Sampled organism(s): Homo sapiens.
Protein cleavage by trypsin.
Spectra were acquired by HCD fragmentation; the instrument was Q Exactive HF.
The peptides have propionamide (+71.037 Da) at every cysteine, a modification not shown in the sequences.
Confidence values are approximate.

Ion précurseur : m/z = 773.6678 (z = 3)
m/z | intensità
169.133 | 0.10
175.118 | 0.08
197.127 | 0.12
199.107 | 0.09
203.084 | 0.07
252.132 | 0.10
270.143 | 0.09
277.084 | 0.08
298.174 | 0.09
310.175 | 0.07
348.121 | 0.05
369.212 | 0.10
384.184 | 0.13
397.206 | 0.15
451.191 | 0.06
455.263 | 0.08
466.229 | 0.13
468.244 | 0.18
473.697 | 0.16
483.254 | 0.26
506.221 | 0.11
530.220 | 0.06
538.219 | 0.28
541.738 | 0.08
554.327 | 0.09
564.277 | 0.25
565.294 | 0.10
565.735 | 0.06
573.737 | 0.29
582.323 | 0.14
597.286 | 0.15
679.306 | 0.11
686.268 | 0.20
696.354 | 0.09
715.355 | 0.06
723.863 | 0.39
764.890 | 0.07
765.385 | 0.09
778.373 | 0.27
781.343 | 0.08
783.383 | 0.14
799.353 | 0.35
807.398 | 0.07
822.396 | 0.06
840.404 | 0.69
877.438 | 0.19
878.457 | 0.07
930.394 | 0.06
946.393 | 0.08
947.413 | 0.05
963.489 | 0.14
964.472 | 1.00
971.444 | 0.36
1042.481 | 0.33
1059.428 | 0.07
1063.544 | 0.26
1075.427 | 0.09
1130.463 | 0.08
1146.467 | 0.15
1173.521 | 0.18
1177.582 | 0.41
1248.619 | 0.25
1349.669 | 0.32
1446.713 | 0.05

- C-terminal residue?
  Lysine (K).

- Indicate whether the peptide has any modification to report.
  Yes, the peptide bears oxidation on M9.

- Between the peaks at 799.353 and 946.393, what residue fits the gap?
  The spacing comes out at 147.040. That corresponds to methionine (M) with oxidation, residue mass 147.035.

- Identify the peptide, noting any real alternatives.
  ASSHSTDLM[Oxidation]EAMAMGSVEASYK - very high, 99%

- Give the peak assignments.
  - 199.11: y3 2+
- 203.08: int. AM
- 277.08: int. M[Oxidation]E
- 310.18: y2
- 348.12: int. M[Oxidation]EA
- 397.21: y3
- 468.24: y4
- 473.70: b9 2+
- 538.22: b10 2+
- 573.74: b11 2+
- 597.29: y5
- 686.27: b7
- 696.35: y6
- 781.34: b8-H2O
- 783.38: y7
- 799.35: b8
- 822.40: y8-H2O
- 840.40: y8
- 946.39: b9
- 971.44: y9
- 1042.48: y10
- 1075.43: b10
- 1146.47: b11
- 1173.52: y11

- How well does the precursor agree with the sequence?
  The calculated value is m/z 773.6694, and the resulting error is -2.1 ppm.